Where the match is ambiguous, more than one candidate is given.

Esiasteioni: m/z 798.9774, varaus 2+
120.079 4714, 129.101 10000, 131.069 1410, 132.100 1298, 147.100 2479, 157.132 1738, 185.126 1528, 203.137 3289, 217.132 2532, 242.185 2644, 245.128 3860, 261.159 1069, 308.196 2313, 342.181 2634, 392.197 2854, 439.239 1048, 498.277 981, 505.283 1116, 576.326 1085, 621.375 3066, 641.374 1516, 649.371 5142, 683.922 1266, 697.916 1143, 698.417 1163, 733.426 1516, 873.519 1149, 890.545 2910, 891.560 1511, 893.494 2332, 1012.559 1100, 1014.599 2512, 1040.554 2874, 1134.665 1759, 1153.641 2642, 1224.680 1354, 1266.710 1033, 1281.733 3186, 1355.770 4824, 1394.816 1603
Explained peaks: 120.079 = imm. F | 132.100 = y1 | 185.126 = y2-H2O | 203.137 = y2 | 242.185 = b2 | 308.196 = int(PPI) | 342.181 = int(PPF) | 392.197 = int(PFF) | 641.374 = b11++ | 649.371 = int(PPFPPI) | 697.916 = b12++ | 698.417 = b12++ isotope | 733.426 = b13++ | 873.519 = b8-NH3 | 890.545 = b8 | 1014.599 = y9 | 1134.665 = b10 | 1281.733 = b11 | 1355.770 = y12 | 1394.816 = b12
Best hit: LKPPFPPIPFFLAI, 99%
Modifications: none
Backbone bonds with an ion: 7 of 13
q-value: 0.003
Organism: Homo sapiens
Stretches of unproven order: L1-K2, P3-F5, P6-I8, P9-F10

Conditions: The sample originates from Homo sapiens. Sample details: material: tear fluid; extract: endogenous peptides (10 kDa filtrate). The samples were not digested with a protease. Fragmentation was carried out by HCD, with Orbitrap Eclipse as the instrument.